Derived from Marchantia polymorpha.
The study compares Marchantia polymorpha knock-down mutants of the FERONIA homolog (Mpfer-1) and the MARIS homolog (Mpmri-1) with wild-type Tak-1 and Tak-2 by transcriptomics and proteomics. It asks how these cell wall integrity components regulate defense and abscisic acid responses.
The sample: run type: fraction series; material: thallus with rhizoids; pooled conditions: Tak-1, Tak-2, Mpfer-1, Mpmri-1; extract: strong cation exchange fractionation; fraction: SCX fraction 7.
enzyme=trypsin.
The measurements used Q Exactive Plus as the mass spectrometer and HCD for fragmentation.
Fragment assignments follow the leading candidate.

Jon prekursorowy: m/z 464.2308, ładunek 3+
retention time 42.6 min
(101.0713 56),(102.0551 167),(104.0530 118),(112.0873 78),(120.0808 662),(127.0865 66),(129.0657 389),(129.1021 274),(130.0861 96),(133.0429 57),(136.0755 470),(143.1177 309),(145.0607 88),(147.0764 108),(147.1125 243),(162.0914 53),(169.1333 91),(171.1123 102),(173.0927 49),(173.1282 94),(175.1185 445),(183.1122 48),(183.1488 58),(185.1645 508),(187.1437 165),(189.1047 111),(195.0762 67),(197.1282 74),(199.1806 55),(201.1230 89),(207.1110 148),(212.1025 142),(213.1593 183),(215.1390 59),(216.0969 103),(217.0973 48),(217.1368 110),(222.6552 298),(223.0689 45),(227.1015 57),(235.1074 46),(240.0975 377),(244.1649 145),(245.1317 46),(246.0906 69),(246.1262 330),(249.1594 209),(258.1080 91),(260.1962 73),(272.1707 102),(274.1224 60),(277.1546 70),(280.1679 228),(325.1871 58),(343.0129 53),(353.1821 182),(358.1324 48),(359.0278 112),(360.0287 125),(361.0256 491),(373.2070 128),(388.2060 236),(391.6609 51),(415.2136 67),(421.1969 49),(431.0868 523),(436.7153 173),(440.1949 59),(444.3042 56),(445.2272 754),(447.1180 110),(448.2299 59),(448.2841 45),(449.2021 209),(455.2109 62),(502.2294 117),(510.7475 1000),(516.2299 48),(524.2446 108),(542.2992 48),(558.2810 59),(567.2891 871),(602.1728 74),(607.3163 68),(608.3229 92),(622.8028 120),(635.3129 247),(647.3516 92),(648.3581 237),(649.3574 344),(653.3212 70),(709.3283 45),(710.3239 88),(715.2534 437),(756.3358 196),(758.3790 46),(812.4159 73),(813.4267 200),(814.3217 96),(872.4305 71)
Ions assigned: 175.1185 (y1), 444.3042 (y3), 222.6552 (y3^2+), 280.1679 (y4^2+), 388.2060 (y6^2+), 445.2272 (y7^2+), 510.7475 (y8^2+), 567.2891 (y9^2+), 258.1080 (b2), 502.2294 (b4), 542.2992 (y4-NH3), 758.3790 (y6-NH3), 436.7153 (y7-NH3^2+), 558.2810 (y9-H2O^2+), 622.8028 (y10-NH3^2+), 240.0975 (b2-H2O), 353.1821 (b3-H2O), 102.0551 (a1), 101.0713 (Q immonium), 104.0530 (M immonium), 112.0873 (R-NH3 immonium)
Possible identities:
* EQLMNTDDIRR	99%
Modifications: none; Formula: C55H95N19O21S; Mass error: +2.5 ppm; Matched intensity: 33%; Bond coverage: 7 of 10; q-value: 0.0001; Stretches of unproven order: E1-Q2, T6-D7, I9-R10